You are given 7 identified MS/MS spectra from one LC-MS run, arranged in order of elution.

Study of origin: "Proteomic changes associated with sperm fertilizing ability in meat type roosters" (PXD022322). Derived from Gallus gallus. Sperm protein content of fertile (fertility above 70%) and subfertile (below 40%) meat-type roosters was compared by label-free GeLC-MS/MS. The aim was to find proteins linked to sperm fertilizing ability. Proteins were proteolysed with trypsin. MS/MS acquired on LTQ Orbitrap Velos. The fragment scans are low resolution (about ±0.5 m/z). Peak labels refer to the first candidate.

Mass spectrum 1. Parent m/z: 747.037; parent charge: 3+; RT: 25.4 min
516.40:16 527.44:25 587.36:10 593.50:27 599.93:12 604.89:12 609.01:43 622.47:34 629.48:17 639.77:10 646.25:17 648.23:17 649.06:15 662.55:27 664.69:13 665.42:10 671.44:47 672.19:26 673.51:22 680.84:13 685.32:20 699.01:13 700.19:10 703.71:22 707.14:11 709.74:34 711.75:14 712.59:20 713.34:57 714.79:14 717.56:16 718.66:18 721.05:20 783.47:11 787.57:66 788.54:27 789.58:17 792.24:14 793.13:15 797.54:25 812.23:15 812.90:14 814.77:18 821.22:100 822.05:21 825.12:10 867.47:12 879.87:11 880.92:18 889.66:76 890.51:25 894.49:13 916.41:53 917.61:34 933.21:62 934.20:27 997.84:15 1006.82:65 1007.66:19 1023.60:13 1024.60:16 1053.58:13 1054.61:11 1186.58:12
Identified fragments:
516.40: y(4)
629.48: y(5)
787.57: y(7)
916.41: y(8)
1053.58: y(9)
527.44: y(9) 2+
609.01: y(10) 2+
673.51: y(11) 2+
821.22: y(14) 2+
889.66: y(15) 2+
933.21: y(16) 2+
622.47: y(16) 3+
1006.82: y(17) 2+
671.44: y(17) 3+
709.74: y(18) 3+
894.49: b(8)
1023.60: b(9)
1186.58: b(10)
662.55: b(11) 2+
788.54: y(7) M+1
1054.61: y(9) M+1
Sequence: LNFSHGTHEYHEGTIKNVR
Probability: 0.99
Lower-ranked matches: -
Modified residues: none | Chemical formula: C98H147N31O30 | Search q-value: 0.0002 | Neutral mass: 2238.089 Da | Stretches of unproven order: G6-H8, G13-T14, K16-R19

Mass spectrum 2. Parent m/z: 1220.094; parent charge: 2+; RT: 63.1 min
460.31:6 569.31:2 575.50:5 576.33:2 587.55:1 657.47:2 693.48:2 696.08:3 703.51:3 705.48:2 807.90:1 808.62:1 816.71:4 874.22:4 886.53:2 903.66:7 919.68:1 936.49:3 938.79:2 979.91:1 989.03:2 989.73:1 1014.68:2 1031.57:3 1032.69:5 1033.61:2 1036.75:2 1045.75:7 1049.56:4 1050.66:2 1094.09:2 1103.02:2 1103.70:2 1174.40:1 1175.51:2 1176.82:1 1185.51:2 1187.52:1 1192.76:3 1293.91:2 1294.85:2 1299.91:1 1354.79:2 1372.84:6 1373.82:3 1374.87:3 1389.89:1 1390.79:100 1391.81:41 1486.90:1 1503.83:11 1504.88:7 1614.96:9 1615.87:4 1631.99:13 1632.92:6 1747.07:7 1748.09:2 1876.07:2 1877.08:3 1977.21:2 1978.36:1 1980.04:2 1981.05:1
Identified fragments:
460.31: y(4)
575.50: y(5)
703.51: y(6)
903.66: y(8)
1032.69: y(9)
1192.76: y(10)
1390.79: y(12)
696.08: y(12) 2+
1503.83: y(13)
1631.99: y(14)
1747.07: y(15)
874.22: y(15) 2+
1876.07: y(16)
1977.21: y(17)
1045.75: y(18) 2+
936.49: b(8)
1049.56: b(9)
1980.04: b(17)
1372.84: y(12)-H2O
1614.96: y(14)-NH3
1031.57: b(9)-H2O
576.33: y(5) M+1
1033.61: y(9) M+1
1050.66: b(9) M+1
1391.81: y(12) M+1
1504.88: y(13) M+1
1615.87: y(14)-NH3 M+1
1632.92: y(14) M+1
1748.09: y(15) M+1
1877.08: y(16) M+1
1978.36: y(17) M+1
1981.05: b(17) M+1
Sequence: YADLTEDQLPTC(cam)ESLKDTIAR
Probability: 0.99
Lower-ranked matches: -
Modified residues: carbamidomethylation on C12 | Chemical formula: C103H167N27O39S | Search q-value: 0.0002 | From protein: Phosphoglycerate mutase 1 (PGAM1, Q5ZLN1) | Neutral mass: 2438.173 Da | Stretches of unproven order: Y1-D3, P10-T11, S14-L15, T18-R21

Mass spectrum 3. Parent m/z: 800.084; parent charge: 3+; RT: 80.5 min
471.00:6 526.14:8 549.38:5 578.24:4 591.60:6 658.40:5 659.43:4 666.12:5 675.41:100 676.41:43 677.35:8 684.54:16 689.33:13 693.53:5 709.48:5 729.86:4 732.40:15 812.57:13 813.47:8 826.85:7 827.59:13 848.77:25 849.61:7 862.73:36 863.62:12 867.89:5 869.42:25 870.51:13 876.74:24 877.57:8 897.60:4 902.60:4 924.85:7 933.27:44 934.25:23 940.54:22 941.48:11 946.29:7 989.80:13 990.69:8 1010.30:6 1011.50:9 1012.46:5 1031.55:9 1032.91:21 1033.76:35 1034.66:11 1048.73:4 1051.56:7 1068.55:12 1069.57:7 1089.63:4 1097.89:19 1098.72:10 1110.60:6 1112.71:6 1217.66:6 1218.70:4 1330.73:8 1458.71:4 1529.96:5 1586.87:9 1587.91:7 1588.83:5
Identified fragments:
578.24: y(4)
675.41: y(5)
812.57: y(6)
869.42: y(7)
940.54: y(8)
471.00: y(8) 2+
1068.55: y(9)
591.60: y(10) 2+
684.54: y(11) 2+
826.85: y(13) 2+
876.74: y(14) 2+
933.27: y(15) 2+
989.80: y(16) 2+
1032.91: y(17) 2+
689.33: y(17) 3+
1097.89: y(18) 2+
732.40: y(18) 3+
902.60: b(8)
1031.55: b(9)
1217.66: b(10)
1330.73: b(11)
666.12: b(11) 2+
1458.71: b(12)
729.86: b(12) 2+
1529.96: b(13)
1586.87: b(14)
862.73: b(15) 2+
1048.73: b(18) 2+
1112.71: b(19) 2+
658.40: y(5)-NH3
1051.56: y(9)-NH3
676.41: y(5) M+1
813.47: y(6) M+1
870.51: y(7) M+1
941.48: y(8) M+1
1069.57: y(9) M+1
1218.70: b(10) M+1
1587.91: b(14) M+1
Sequence: GFESLIVREWLQAGHPFQQR
Probability: 0.99
Lower-ranked matches: -
Modified residues: none | Chemical formula: C110H164N32O29 | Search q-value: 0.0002 | Neutral mass: 2397.230 Da | Stretches of unproven order: G1-F2, F17-Q18

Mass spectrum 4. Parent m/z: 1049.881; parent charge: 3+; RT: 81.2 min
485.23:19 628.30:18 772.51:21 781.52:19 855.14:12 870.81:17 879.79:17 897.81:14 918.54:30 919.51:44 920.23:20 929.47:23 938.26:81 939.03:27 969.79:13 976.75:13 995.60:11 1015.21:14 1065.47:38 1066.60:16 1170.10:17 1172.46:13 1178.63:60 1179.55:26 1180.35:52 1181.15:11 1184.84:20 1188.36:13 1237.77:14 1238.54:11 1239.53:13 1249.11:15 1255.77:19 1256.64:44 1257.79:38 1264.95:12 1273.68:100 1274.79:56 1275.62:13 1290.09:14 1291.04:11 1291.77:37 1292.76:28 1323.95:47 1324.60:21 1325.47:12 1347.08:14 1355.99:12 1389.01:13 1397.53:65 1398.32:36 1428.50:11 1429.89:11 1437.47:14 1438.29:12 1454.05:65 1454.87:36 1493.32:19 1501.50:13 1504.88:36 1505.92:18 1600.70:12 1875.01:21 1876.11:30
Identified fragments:
781.52: y(6)
918.54: y(7)
1065.47: y(8)
1178.63: y(9)
1291.77: y(10)
1504.88: y(13)
1875.01: y(16)
938.26: y(16) 2+
995.60: y(17) 2+
1180.35: y(20) 2+
1237.77: y(21) 2+
1323.95: y(23) 2+
1397.53: y(24) 2+
1454.05: y(25) 2+
969.79: y(25) 3+
1273.68: b(11)
879.79: b(16) 2+
1249.11: b(22) 2+
1355.99: b(24) 2+
1437.47: b(25) 2+
1429.89: y(12)-H2O
485.23: b(4)-NH3
772.51: b(7)-NH3
1256.64: b(11)-NH3
920.23: b(17)-H2O 2+
976.75: b(18)-H2O 2+
1428.50: b(25)-H2O 2+
1501.50: b(26) 2+ or y(26)-H2O 2+
1066.60: y(8) M+1
1179.55: y(9) M+1
1257.79: b(11)-NH3 M+1
1274.79: b(11) M+1
1292.76: y(10) M+1
1505.92: y(13) M+1
1876.11: y(16) M+1
Sequence: QLLFTADNRVDPC(cam)IGGVILFHETLYQK
Probability: 0.99
Lower-ranked matches: -
Modified residues: carbamidomethylation on C13 | Chemical formula: C143H223N37O41S | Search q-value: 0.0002 | From protein: Fructose-bisphosphate aldolase (ALDOA, A0A8V0X7U8) | Neutral mass: 3146.621 Da | Stretches of unproven order: Q1-L2, T5-A6, N8-V10, P12-I14, T23-L24, Q26-K27

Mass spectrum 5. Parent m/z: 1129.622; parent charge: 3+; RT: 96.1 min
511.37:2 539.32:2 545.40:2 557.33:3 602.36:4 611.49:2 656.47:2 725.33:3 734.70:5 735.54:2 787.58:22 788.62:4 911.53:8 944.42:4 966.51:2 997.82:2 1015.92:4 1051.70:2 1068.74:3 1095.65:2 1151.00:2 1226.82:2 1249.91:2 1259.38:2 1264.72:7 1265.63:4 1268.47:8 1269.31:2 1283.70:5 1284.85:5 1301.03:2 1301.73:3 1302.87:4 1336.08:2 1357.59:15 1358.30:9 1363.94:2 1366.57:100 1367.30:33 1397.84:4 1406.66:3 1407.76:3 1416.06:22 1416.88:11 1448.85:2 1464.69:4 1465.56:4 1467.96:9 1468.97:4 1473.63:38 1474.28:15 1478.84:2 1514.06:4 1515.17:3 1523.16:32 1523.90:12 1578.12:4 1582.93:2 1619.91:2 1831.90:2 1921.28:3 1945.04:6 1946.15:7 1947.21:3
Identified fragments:
545.40: y(5)
602.36: y(6)
787.58: y(8)
1226.82: y(12)
1283.70: y(13)
1467.96: y(15)
734.70: y(15) 2+
1582.93: y(16)
1268.47: y(25) 2+
1366.57: y(27) 2+
911.53: y(27) 3+
1416.06: y(28) 2+
944.42: y(28) 3+
1473.63: y(29) 2+
1523.16: y(30) 2+
557.33: b(6)
656.47: b(7)
1301.03: b(26) 2+
1357.59: y(27)-H2O 2+
1514.06: y(30)-H2O 2+
788.62: y(8) M+1
1284.85: y(13) M+1
1468.97: y(15) M+1
Sequence: TGAIVDVPVGEELLGRVVDALGNPIDGKGPITSK
Probability: 0.90
Lower-ranked matches: -
Modified residues: none | Chemical formula: C149H252N40O49 | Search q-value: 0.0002 | From protein: ATP synthase subunit alpha (ATP5F1AZ, A0A1D5PN54) | Neutral mass: 3385.844 Da | Stretches of unproven order: T1-I4, P8-V9, G10-V18, A20-L21, N23-D26, G27-K28, P30-K34

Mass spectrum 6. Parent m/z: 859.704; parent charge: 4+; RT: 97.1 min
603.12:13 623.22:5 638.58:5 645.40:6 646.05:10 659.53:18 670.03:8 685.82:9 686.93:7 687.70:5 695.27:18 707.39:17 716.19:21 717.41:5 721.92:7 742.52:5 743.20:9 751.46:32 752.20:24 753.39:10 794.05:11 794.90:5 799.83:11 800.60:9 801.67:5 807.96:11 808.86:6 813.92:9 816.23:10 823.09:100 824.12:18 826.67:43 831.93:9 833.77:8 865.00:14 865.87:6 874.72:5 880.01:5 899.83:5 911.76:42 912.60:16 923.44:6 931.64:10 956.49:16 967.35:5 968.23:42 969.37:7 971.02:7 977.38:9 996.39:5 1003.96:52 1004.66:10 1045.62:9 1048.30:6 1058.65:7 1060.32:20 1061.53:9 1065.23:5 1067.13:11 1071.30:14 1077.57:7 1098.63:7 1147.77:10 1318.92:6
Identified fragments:
931.64: y(8)
1147.77: y(10)
826.67: y(14) 2+
911.76: y(16) 2+
968.23: y(17) 2+
1003.96: y(18) 2+
603.12: b(10) 2+
659.53: b(11) 2+
716.19: b(12) 2+
751.46: b(13) 2+
807.96: b(14) 2+
865.00: b(15) 2+
1060.32: y(19) 2+ or y(9)
Sequence: ILQDYKSLQDIIAILGM(ox)DELSEEDKLTVAR
Probability: 0.90
Lower-ranked matches: -
Modified residues: oxidation on M17 | Chemical formula: C150H251N37O52S | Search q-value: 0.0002 | Neutral mass: 3434.787 Da | Stretches of unproven order: I1-D10, M17-L20, S21-E22, E23-R30

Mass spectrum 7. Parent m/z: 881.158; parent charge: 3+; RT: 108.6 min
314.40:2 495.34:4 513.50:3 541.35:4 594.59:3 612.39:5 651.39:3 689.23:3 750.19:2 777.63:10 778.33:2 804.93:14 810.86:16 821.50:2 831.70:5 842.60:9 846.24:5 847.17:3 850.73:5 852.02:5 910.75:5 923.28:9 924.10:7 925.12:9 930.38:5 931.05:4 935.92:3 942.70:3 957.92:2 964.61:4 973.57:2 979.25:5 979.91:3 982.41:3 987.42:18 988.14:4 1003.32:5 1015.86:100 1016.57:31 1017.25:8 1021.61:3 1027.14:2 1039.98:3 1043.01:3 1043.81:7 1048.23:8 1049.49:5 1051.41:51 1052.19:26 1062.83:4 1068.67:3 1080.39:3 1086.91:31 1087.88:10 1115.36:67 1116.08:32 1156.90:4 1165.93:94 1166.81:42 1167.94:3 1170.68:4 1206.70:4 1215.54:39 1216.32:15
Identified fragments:
821.50: y(8)
1021.61: y(10)
923.28: y(17) 2+
987.42: y(18) 2+
1015.86: y(19) 2+
1051.41: y(20) 2+
1086.91: y(21) 2+
1115.36: y(22) 2+
1165.93: y(23) 2+
777.63: y(23) 3+
1215.54: y(24) 2+
541.35: b(6)
612.39: b(7)
651.39: b(8)-H2O
964.61: b(11)-NH3
810.86: b(16) 2+ or y(24) 3+
Sequence: VLVTGAAGQIAYSLLYSIAKGDVFGK
Probability: 0.90
Lower-ranked matches: -
Modified residues: none | Chemical formula: C123H197N29O35 | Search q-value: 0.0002 | From protein: Malate dehydrogenase, cytoplasmic (MDH1, Q5ZME2) | Neutral mass: 2640.452 Da | Stretches of unproven order: V1-L2, I10-Y16, S17-I18, A19-K26